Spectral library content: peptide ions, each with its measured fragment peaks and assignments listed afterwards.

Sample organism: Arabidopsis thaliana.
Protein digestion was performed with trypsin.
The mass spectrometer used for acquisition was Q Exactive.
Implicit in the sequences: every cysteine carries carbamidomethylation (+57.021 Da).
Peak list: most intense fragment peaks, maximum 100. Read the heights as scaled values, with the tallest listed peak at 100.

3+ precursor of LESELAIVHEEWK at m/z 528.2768
333.193 (20) "y2", 396.154 (11) "HEE internal", 401.206 (20) "SELA internal", 444.234 (7), 462.234 (8) "y3", 470.747 (10) "y7^2+", 491.275 (7), 495.217 (12),
506.265 (18) "y8^2+", 512.231 (8), 514.300 (6), 530.250 (6), 538.306 (9), 541.802 (14), 550.302 (8), 562.814 (22) "y9^2+",
573.275 (6) "y4-18", 582.228 (7), 591.281 (24) "y4", 598.344 (13), 608.305 (11), 612.674 (9), 618.325 (6) "y10-18^2+", 625.316 (6) "b6-18",
627.323 (4) "y10^2+", 643.336 (3) "b6", 653.327 (18), 653.859 (4), 662.860 (6), 663.377 (8), 670.851 (24) "y11^2+", 674.057 (5),
679.348 (17), 681.290 (7), 689.365 (4), 703.359 (3), 710.325 (6) "y5-18", 720.374 (17), 728.341 (73) "y5", 735.369 (9) "y12^2+",
748.885 (16), 781.427 (17), 792.424 (12), 794.381 (6), 809.398 (5) "y6-18", 827.409 (89) "y6", 831.473 (4), 836.435 (9),
865.424 (9), 879.464 (6), 894.507 (7), 940.493 (68) "y7", 978.510 (6), 981.540 (19), 1008.504 (17), 1011.530 (100) "y8",
1082.589 (17), 1124.615 (42) "y9"
Probability correct: 99%

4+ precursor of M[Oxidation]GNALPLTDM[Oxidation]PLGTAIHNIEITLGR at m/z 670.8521
390.142 (17) "b4", 409.213 (6), 427.215 (10), 439.235 (8) "b5-64", 458.210 (9), 475.228 (10), 486.196 (9) "b5-17", 503.233 (24) "b5",
526.799 (16) "y9^2+", 535.646 (8) "y15^3+", 559.357 (6) "y5", 574.263 (10), 584.987 (6), 600.287 (4) "b6", 602.328 (3), 620.289 (3),
649.353 (3), 667.317 (5), 688.400 (22) "y6", 697.894 (44) "y13^2+", 699.390 (5), 705.733 (9), 713.366 (4) "b7", 721.396 (4),
727.393 (4), 731.379 (3), 754.439 (13) "y14^2+", 785.459 (4), 793.959 (13) "y15-18^2+", 802.966 (100) "y15^2+", 814.405 (4) "b8", 844.982 (4),
876.485 (4) "y16^2+", 901.480 (15), 915.528 (35) "y8", 929.438 (8) "b9", 952.510 (4), 984.514 (13) "y18^2+", 1052.588 (52) "y9", 1165.677 (9) "y10",
1236.705 (15) "y11", 1394.783 (15) "y13"
Probability correct: 99%